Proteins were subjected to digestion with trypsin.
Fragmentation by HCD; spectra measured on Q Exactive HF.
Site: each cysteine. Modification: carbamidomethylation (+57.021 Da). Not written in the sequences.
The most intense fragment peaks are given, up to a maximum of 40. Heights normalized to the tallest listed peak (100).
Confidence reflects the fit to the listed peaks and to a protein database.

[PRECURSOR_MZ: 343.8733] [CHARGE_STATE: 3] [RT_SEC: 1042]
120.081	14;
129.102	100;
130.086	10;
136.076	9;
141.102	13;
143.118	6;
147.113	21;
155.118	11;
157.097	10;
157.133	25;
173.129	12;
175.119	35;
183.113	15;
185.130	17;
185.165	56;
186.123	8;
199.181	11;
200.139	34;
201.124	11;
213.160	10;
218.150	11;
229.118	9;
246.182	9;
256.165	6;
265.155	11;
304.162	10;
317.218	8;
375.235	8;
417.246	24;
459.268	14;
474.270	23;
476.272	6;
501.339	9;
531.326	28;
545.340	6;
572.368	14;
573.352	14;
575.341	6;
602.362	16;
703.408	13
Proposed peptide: NLVTGKIER - low; alternatively NLVTGKLER - low
The I/L forms fit the peaks equally well.
Measured neutral mass: 1028.598 Da
Ion assignments, assuming the first:
175.119: y1
200.139: a2
304.162: y2
417.246: y3
545.340: y4
602.362: y5
703.408: y6